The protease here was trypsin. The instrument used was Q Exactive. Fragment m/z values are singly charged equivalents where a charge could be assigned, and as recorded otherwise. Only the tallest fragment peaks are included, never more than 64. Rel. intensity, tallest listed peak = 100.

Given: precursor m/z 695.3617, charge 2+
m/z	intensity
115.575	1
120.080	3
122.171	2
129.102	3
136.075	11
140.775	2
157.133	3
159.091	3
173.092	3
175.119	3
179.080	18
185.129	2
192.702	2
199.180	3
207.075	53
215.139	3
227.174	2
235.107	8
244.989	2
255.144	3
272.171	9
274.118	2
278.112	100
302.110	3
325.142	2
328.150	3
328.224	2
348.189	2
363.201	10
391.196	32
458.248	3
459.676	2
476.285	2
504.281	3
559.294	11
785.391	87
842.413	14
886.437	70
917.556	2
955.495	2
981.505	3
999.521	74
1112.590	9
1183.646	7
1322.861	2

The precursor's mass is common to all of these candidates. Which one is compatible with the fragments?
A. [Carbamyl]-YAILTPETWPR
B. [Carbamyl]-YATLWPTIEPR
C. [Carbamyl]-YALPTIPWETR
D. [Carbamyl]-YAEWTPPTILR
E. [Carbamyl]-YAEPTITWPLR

A, [Carbamyl]-YAILTPETWPR. Ion matches (b and y): 12 for A, 6 for B, 7 for C, 5 for D and 5 for E.

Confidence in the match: 90%
Labelled peaks:
136.075,Y immonium
157.133,internal AI-CO
159.091,W immonium
175.119,y1
179.080,a1
185.129,internal AI
199.180,internal IL-CO
207.075,b1
215.139,internal LT
227.174,internal IL
255.144,y2-NH3
272.171,y2
278.112,b2
328.150,internal TPE
328.224,internal ILT
363.201,a3
391.196,b3
458.248,y3
476.285,a4
504.281,b4
559.294,y4
785.391,y6
886.437,y7
981.505,y8-H2O
999.521,y8
1183.646,y10